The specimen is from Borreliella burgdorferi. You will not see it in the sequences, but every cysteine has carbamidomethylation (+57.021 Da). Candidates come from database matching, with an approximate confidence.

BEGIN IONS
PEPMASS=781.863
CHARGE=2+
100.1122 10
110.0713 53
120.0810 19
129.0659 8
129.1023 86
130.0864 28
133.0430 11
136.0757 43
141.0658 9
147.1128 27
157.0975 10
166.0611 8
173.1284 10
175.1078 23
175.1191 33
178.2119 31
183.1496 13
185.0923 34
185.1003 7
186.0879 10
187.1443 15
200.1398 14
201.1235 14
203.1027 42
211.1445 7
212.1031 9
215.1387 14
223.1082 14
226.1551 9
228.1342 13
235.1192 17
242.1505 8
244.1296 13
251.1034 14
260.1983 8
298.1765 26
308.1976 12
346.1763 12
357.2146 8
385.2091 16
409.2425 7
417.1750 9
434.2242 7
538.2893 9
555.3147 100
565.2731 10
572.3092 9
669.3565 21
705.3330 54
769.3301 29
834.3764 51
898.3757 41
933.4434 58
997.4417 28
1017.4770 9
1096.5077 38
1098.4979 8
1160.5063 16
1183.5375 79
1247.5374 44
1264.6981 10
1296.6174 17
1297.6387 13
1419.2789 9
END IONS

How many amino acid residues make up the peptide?
It has 13 residues.

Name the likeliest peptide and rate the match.
TTISYVEGM[Oxidation]QFDR
Match confidence: 0.99

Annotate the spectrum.
1183.5375 is y10-CH4SO+; 933.4434 is y8-CH4SO+; 705.3330 is y6-CH4SO+; 834.3764 is y7-CH4SO+; 1247.5374 is y10+; 136.0757 is immonium Y; 203.1027 is b2+; 898.3757 is y7+; 1096.5077 is y9-CH4SO+; 185.0923 is b2-H2O+; 175.1191 is y1+; 769.3301 is y6+; 997.4417 is y8+; 298.1765 is b3-H2O+; 175.1078 is a2+; 120.0810 is immonium F; 1296.6174 is y11-CH4SO+; 385.2091 is b4-H2O+; 1160.5063 is y9+; 1297.6387 is y11-CH4SO+ isotope; 565.2731 is y4+